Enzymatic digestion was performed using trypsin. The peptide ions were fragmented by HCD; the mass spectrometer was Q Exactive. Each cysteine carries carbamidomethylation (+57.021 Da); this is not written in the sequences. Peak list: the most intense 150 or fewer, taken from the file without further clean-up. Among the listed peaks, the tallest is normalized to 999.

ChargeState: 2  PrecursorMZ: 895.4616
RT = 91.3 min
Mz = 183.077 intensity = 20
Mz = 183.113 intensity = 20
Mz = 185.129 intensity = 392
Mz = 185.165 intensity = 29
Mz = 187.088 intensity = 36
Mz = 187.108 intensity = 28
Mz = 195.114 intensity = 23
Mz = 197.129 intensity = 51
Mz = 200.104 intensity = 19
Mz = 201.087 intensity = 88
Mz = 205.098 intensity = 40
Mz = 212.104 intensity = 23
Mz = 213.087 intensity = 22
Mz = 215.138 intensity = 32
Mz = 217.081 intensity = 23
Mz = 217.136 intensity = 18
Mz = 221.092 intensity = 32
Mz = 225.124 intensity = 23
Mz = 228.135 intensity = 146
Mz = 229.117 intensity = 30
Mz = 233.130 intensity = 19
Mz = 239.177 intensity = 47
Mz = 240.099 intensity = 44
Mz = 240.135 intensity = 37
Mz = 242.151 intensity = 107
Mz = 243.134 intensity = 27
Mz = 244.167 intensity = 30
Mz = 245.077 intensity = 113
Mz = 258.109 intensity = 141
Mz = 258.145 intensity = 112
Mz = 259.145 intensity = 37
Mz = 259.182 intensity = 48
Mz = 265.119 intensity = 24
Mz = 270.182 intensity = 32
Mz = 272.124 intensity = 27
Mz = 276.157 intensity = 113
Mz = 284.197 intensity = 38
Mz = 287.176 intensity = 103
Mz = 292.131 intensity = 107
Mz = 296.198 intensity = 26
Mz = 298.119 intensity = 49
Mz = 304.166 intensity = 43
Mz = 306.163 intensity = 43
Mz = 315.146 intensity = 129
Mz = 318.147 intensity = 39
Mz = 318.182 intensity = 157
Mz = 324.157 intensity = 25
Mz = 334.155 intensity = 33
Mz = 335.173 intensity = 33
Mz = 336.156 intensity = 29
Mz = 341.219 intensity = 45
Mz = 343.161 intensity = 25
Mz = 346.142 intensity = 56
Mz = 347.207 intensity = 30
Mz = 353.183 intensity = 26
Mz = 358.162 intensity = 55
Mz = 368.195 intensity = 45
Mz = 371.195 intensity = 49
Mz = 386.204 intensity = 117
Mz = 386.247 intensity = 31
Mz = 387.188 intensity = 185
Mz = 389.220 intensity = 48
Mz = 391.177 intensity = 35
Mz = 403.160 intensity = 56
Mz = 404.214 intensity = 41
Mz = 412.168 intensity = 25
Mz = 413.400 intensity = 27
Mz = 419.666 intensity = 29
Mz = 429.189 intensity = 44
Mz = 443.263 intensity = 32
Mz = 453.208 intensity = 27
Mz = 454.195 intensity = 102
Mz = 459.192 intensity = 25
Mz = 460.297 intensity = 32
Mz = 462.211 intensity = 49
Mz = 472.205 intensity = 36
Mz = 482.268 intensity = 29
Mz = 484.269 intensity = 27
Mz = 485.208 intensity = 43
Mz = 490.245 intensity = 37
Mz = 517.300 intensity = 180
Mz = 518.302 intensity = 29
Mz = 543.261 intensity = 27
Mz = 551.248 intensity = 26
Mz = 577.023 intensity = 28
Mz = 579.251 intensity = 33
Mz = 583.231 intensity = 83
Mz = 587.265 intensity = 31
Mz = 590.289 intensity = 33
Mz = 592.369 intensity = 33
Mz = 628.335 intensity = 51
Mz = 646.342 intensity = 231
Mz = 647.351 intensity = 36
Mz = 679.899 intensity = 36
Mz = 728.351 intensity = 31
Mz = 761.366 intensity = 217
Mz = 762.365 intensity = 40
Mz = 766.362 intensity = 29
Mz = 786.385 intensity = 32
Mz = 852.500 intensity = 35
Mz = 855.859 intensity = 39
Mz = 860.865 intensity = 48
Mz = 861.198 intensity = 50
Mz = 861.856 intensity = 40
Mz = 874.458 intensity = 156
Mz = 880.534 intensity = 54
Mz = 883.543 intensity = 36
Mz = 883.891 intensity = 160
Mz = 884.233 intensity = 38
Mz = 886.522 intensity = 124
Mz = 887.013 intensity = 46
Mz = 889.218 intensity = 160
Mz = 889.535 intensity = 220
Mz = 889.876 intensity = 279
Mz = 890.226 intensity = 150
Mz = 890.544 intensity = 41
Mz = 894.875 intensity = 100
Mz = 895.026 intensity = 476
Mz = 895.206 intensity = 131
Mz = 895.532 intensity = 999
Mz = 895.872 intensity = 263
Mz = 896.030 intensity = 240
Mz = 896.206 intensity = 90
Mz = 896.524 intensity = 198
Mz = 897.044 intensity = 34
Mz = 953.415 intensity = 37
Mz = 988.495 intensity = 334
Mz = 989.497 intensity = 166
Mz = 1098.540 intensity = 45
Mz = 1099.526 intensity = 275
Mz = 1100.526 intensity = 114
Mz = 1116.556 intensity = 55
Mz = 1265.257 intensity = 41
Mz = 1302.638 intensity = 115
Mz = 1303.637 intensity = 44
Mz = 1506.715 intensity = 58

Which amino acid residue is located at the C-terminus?
Lysine, i.e. K.

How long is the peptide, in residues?
15 amino acid residues.

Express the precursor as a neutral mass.
Neutral mass = 2 × (m/z − 1.00728) = 1788.909 Da.

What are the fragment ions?
276.157 y2 +EK | 404.214 y3 +Q | 517.300 y4 +L | 646.342 y5 +E | 761.366 y6 +D | 874.458 y7 +L | 988.495 y8 +N | 1116.556 y9 +Q | 1302.638 y10 +W | 1506.715 y12 +GF | 185.129 b2 +LA | 284.197 b3 +V | 341.219 b4 +G | 258.145 y2-18 | 386.204 y3-18 | 387.188 y3-17 | 628.335 y5-18 | 1098.540 y9-18 | 1099.526 y9-17 | 228.135 internal AVG | 304.166 internal VGF | 343.161 internal NLD | 353.183 internal ELQ-18 | 358.162 internal LDE | 371.195 internal ELQ | 391.177 internal GFW | 429.189 internal WQN | 462.211 internal FWQ | 472.205 internal NLDE | 490.245 internal VGFW | 518.302 y4 iso1 | 647.351 y5 iso1 | 762.365 y6 iso1 | 989.497 y8 iso1 | 1100.526 y9-17 iso1 | 1303.637 y10 iso1

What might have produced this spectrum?
LAVGFWQNLDELQEK, near certain